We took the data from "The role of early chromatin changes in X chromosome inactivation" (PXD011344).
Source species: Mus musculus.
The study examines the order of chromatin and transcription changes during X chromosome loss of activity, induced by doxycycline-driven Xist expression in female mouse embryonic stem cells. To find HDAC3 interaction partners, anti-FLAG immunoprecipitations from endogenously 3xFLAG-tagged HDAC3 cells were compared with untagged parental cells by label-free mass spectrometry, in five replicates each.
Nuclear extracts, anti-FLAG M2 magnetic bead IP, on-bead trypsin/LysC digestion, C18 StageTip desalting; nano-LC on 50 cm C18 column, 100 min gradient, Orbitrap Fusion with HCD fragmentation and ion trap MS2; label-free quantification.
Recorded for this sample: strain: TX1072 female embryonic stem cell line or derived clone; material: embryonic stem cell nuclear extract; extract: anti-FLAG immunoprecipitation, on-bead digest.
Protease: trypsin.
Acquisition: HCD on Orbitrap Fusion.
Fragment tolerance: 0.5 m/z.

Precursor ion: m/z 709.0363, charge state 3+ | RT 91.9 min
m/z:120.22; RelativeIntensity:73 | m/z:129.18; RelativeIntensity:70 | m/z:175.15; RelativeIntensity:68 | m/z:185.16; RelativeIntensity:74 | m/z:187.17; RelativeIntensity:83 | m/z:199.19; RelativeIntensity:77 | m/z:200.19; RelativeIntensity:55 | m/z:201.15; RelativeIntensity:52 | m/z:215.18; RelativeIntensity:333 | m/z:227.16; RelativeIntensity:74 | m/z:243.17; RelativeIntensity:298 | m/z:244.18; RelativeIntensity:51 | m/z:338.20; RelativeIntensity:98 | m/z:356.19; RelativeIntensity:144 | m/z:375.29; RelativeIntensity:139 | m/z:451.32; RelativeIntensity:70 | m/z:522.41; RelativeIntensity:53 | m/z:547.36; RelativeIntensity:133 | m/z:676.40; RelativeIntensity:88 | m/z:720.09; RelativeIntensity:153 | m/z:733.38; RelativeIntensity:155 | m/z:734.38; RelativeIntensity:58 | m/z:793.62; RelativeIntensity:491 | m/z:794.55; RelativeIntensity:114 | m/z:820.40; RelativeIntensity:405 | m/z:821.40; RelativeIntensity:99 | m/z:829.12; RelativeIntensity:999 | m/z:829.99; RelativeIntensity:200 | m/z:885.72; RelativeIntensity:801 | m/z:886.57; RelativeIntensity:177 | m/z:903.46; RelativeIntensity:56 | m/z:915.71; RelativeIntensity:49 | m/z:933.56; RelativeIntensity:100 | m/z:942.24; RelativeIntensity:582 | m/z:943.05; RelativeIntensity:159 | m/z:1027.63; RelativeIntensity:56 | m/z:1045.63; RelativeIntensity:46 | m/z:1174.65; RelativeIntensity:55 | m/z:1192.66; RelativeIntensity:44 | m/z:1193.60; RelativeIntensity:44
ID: ELLLAFSRDFLSGEGDLSR
Confidence: high, 99%
Mods: none; Mass error: +0.9 ppm; Explained intensity: 80%; Bonds covered: 13 of 18; Protein match: Abnormal spindle-like microcephaly-associated protein homolog (Aspm, Q8CJ27); Residues: 892-910; Protein's organism: Mus musculus; Neutral mass: 2124.087 Da; Residues whose order the peaks leave open: E1-L2, S7-D9, G15-D16, L17-S18
Peak identities: y1+ (175.15); y3+ (375.29); y5+ (547.36); y6+ (676.40); y7+ (733.38); y8+ (820.40); y9+ (933.56); y13++ (720.09); y14++ (793.62); y15++ (829.12); y16++ (885.72); y17++ (942.24); b2+ (243.17); b3+ (356.19); b9+ (1045.63); b10+ (1192.66); b3-H2O+ (338.20); b5-H2O+ (522.41); b9-H2O+ (1027.63); b10-H2O+ (1174.65); a2+ (215.18); immonium F (120.22); y7+ 13C (734.38); y8+ 13C (821.40)